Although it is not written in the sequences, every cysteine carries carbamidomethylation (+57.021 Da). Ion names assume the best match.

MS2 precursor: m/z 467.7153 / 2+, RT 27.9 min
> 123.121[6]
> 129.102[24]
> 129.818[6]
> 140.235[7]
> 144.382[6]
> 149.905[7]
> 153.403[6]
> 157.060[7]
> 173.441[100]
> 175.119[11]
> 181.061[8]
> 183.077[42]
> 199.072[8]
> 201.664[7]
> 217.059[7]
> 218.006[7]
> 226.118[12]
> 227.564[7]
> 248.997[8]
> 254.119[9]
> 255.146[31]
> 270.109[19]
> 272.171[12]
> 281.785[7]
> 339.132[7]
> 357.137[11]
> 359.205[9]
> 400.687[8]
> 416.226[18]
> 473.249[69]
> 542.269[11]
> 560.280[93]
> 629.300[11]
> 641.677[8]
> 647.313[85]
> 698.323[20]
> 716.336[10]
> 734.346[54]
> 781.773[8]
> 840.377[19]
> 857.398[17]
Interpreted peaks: 175.119 [y1], 272.171 [y2], 359.205 [y3], 416.226 [y4], 473.249 [y5], 560.280 [y6], 647.313 [y7], 734.346 [y8], 255.146 [y2-NH3], 542.269 [y6-H2O], 629.300 [y7-H2O], 716.336 [y8-H2O], 183.077 [b2-H2O], 270.109 [b3-H2O]
Plausible peptides:
- (+42.01)-SASSSGGSPR: 0.99
Modifications: acetylation on the N-terminus
Share of listed intensity explained: 58%
Backbone bonds with an ion: 8 of 9
Precursor neutral mass: 933.416 Da
Order not fixed by the main ion series: S1-A2

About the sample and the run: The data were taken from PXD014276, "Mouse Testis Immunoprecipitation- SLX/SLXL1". The biological material was derived from Mus musculus. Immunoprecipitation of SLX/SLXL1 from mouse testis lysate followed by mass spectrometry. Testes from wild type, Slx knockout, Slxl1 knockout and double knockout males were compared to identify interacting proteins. Conditions of this sample: material: testis lysate; treatment: SLX/SLXL1 antibody immunoprecipitation. The peptides result from digestion with trypsin. Note that fragmentation was by HCD.